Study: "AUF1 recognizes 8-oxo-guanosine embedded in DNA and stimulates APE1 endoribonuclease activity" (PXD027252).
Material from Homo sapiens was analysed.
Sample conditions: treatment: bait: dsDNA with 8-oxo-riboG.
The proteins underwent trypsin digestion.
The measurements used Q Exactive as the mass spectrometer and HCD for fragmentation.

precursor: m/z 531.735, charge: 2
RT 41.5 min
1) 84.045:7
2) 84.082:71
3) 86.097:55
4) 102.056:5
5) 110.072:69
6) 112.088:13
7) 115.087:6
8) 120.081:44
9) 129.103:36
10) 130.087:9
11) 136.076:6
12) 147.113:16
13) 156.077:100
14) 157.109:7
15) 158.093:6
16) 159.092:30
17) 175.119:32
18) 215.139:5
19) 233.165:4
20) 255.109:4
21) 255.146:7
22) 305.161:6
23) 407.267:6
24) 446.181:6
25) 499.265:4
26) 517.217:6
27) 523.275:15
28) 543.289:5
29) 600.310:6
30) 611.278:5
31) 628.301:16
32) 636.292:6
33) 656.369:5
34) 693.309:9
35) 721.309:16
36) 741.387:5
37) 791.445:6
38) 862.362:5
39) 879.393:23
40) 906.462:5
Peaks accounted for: y1+ +H at 156.077; b3+ +RC(cam)E at 446.181; b4+ +A at 517.217; b6+ +FG at 721.309; a6+ at 693.309; imm. E-H2O at 84.045; imm. E at 102.056; imm. H at 110.072; imm. R-NH3 at 112.088; imm. F at 120.081; imm. W at 159.092
Candidates, best first:
1. RC(cam)EAFGWH - fairly high
Mods: carbamidomethylation on C2 | Elemental formula: C47H63N15O12S | Share of listed intensity explained: 45% | Cleavages seen: 4 of 7 | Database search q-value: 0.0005 | Observed mass: 1061.455 Da | Residues whose order the peaks leave open: R1-E3, F5-G6